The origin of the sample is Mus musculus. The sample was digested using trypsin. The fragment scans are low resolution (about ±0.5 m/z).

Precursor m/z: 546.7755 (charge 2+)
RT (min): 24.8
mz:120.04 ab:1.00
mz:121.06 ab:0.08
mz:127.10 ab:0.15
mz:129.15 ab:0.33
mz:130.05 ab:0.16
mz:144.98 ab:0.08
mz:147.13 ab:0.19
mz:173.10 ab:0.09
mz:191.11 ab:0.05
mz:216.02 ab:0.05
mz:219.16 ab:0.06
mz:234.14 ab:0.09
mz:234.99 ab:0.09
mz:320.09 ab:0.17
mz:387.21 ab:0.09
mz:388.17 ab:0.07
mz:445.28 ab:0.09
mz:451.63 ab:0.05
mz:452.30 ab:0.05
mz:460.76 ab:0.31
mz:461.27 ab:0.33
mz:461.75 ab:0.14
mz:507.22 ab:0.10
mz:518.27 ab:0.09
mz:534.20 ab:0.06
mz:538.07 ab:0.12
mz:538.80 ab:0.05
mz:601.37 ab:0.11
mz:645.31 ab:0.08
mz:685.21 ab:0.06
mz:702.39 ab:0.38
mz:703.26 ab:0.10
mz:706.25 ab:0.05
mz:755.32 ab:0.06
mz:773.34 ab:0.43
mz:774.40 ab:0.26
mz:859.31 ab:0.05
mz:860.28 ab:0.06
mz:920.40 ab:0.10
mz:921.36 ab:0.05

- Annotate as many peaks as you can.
  y1 147.13 | y2 234.14 | y5 445.28 | y6 601.37 | y7 702.39 | y8 773.34 | y8(2+) 387.21 | y9 920.40 | y9(2+) 460.76 | y10(2+) 518.27 | b2 173.10 | b3 320.09 | b9 859.31 | y1-H2O 129.15 | y8-H2O 755.32 | a2 144.98 | precursor-H2O(2+) 538.07 | imm F 120.04 | y7 isotope 703.26 | y8 isotope 774.40 | y9 isotope 921.36

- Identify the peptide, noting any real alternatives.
    GDFATRGPGSK	99%

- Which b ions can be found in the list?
  b2, b3 and b9.

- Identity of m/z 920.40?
  The peak at m/z 920.40 is the ion y9, which here means the last 9 residues (FATRGPGSK), charge 1+.

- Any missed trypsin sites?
  No cut occurred after R6, so the count is 1.